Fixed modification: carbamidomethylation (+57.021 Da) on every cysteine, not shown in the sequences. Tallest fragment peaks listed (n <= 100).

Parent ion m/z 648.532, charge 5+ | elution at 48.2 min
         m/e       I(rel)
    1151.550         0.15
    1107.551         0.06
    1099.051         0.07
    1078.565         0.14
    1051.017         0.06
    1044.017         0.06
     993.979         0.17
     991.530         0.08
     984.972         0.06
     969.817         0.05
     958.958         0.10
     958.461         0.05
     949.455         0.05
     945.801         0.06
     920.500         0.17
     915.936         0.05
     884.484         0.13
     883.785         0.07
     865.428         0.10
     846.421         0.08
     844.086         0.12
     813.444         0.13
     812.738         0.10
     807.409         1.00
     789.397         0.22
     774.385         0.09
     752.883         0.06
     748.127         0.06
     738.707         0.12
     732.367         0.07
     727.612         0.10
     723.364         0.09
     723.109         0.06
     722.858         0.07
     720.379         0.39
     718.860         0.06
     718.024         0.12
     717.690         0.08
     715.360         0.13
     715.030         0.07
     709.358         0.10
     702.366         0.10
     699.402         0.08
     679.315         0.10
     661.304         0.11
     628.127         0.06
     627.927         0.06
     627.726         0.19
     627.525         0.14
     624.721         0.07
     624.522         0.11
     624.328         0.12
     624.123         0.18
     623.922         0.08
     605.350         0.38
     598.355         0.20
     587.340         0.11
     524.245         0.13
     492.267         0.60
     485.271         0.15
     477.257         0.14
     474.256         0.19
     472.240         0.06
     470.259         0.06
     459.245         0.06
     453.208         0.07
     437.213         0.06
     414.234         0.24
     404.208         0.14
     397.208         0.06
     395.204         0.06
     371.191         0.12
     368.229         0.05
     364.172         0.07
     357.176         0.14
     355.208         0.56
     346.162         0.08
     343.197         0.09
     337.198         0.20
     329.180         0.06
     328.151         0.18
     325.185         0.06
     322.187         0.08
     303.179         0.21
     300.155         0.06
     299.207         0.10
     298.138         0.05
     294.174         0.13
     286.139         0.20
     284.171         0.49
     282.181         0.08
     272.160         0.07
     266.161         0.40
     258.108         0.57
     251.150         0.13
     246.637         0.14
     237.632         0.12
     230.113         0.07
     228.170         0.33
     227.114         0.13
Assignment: no reliable match
Measured neutral mass: 3237.624 Da

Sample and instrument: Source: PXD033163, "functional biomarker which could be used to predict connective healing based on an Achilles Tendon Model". Sample origin: Homo sapiens. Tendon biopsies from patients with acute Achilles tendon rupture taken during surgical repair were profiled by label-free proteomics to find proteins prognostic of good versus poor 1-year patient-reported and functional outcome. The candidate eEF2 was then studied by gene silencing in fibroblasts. Sample details: material: Achilles tendon biopsy; clinical group: acute Achilles tendon rupture; method: C18 nanoLC, Q Exactive HF, data-dependent HCD. The digesting enzyme was trypsin. For these spectra the fragmentation method was HCD.